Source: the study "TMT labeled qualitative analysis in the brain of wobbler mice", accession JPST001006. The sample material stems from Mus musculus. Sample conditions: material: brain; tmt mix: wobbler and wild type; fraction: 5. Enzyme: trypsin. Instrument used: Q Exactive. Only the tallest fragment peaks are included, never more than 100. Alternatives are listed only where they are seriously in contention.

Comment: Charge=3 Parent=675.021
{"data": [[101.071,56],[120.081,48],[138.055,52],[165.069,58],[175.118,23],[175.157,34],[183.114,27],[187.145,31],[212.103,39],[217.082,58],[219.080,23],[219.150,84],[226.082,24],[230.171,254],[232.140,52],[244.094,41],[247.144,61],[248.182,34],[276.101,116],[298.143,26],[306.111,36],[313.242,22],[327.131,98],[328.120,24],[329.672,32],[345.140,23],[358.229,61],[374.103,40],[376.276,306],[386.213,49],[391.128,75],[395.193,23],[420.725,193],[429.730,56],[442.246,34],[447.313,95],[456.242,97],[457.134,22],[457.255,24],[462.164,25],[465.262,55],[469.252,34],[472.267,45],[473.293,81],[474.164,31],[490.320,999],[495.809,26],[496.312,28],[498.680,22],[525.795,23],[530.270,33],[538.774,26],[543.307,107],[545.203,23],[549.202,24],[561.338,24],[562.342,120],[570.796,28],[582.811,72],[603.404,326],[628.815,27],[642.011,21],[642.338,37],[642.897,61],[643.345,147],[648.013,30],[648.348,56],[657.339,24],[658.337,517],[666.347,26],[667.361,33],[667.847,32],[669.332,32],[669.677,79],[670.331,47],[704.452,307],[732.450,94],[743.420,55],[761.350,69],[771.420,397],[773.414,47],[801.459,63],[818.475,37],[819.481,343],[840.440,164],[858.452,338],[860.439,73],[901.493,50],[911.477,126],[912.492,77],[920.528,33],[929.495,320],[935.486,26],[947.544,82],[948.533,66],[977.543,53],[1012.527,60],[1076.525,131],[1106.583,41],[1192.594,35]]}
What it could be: {"[TMT6plex]-QNADISAM[Oxidation]QDTINK[TMT6plex]": "firm, 99%"}
PTMs: a TMT 6/10/11-plex tag on the N-terminus, oxidation on M8 and a TMT 6/10/11-plex tag on K14; Formula: C78[13C]8H145N21[15N]2O30S; Calculated mass: 2022.0457 Da; Explained intensity: 62%; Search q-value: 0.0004; Stretches of unproven order: N2-A3
Marked peaks: 376.276 (y1 +K[TMT6plex]), 490.320 (y2 +N), 603.404 (y3 +I), 704.452 (y4 +T), 819.481 (y5 +D), 947.544 (y6 +Q), 358.229 (b1 +[TMT6plex]-Q), 543.307 (b3 +NA), 658.337 (b4 +D), 771.420 (b5 +I), 858.452 (b6 +S), 929.495 (b7 +A), 1076.525 (b8 +M[Oxidation]), 473.293 (y2-NH3), 840.440 (b6-H2O), 911.477 (b7-H2O), 1012.527 (b8-CH4SO), 901.493 (a7), 217.082 (int. DT), 219.080 (int. AM[Oxidation]), 244.094 (int. QD), 276.101 (int. M[Oxidation]Q), 306.111 (int. SAM[Oxidation]), 327.131 (int. QDT-H2O), 345.140 (int. QDT), 391.128 (int. M[Oxidation]QD), 462.164 (int. AM[Oxidation]QD), 101.071 (imm. Q), 230.171 (whole tag)